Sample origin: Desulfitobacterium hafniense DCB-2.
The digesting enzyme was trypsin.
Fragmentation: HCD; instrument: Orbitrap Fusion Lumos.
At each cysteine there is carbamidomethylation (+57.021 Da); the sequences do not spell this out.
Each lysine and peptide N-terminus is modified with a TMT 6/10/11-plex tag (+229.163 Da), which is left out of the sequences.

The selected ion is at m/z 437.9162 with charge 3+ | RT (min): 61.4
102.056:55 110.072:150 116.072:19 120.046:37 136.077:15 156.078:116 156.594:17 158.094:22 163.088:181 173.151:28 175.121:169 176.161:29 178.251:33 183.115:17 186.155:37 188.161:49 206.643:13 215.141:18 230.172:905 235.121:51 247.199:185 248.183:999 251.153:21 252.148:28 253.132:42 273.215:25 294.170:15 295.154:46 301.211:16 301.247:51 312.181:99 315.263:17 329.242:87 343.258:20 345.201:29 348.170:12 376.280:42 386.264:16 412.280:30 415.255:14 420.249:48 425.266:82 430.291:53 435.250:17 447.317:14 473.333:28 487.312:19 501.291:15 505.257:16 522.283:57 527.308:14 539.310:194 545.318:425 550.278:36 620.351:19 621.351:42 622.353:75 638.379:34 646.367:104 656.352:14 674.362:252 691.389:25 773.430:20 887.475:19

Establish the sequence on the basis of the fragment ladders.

With a charge of 3+, the precursor at m/z 437.9162 amounts to 1310.727 Da as a neutral molecule.

The y ladder begins at 19.018 (water plus a proton) and is read from the C-terminus:
y1 175.121: +156.103 = R
y2 312.181: +137.060 = H
y3 425.266: +113.085 = L/I
y4 539.310: +114.044 = N
y5 638.379: +99.069 = V
Mass difference, last y ion to MH+: 673.36 = a gap, not read here

Starting from a proton (1.007), the b series reads from the N-terminus:
b1 329.242: +328.235 = V with the terminal +229.16
b2 430.291: +101.049 = T
b3 545.318: +115.027 = D
b4 674.362: +129.044 = E
b5 773.430: +99.068 = V
b6 887.475: +114.045 = N
Step from the final b ion to the whole peptide (MH+ - H2O): 406.25 = a gap, not read here

The spectrum matches VTDEVNLHR, whose calculated mass is 1310.715 Da. Telling L from I takes more than these masses.

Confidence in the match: 99%
Annotated peaks: 102.056 = E immonium; 110.072 = H immonium; 156.594 = y2 2+; 158.094 = y1-NH3; 175.121 = y1; 230.172 = intact tag; 294.170 = y2-H2O; 295.154 = y2-NH3; 301.247 = a1; 312.181 = y2; 329.242 = b1; 412.280 = b2-H2O; 425.266 = y3; 430.291 = b2; 522.283 = y4-NH3; 527.308 = b3-H2O; 539.310 = y4; 545.318 = b3; 621.351 = y5-NH3; 638.379 = y5; 646.367 = a4; 656.352 = b4-H2O; 674.362 = b4; 773.430 = b5; 887.475 = b6